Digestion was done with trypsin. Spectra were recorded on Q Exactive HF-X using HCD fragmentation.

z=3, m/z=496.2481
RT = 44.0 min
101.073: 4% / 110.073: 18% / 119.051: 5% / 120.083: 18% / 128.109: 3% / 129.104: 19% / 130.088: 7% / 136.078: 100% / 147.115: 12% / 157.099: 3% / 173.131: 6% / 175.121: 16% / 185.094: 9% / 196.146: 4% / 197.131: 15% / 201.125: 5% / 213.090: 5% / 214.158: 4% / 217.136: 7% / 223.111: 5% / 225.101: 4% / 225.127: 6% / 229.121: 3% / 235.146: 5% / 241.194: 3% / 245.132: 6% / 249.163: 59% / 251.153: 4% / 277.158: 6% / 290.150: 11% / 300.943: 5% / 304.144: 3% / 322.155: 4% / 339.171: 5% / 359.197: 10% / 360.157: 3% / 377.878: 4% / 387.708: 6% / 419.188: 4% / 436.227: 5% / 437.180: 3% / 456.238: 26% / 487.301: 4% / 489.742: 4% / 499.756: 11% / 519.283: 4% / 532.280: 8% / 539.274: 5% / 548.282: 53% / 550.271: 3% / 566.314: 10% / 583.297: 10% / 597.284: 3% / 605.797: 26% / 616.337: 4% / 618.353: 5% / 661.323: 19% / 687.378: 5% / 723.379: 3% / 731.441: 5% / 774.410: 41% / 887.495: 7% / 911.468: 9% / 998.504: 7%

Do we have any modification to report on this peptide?
Modifications to report: none.

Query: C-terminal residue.
The residue is arginine (R).

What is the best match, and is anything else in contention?
1. YIDPSHLELEDR 0.99

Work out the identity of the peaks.
m/z 110.073: Imm-H
m/z 136.078: Imm-Y
m/z 157.099: int PS-CO
m/z 175.121: y1
m/z 185.094: int PS
m/z 201.125: int ID-CO
m/z 213.090: int DP
m/z 225.101: int SH
m/z 229.121: int ID
m/z 249.163: a2
m/z 251.153: int HL
m/z 277.158: b2
m/z 290.150: y2
m/z 304.144: int PSH-H2O
m/z 322.155: int PSH
m/z 387.708: y6++
m/z 437.180: int DPSH
m/z 456.238: y7++
m/z 499.756: y8++
m/z 532.280: y4
m/z 539.274: y9-H2O++
m/z 548.282: y9++
m/z 597.284: y10-NH3++
m/z 605.797: y10++
m/z 661.323: y5
m/z 774.410: y6
m/z 911.468: y7
m/z 998.504: y8

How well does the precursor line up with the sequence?
Theory gives m/z 496.2439; the error is then +8.4 ppm.

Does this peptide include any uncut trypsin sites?
It has none.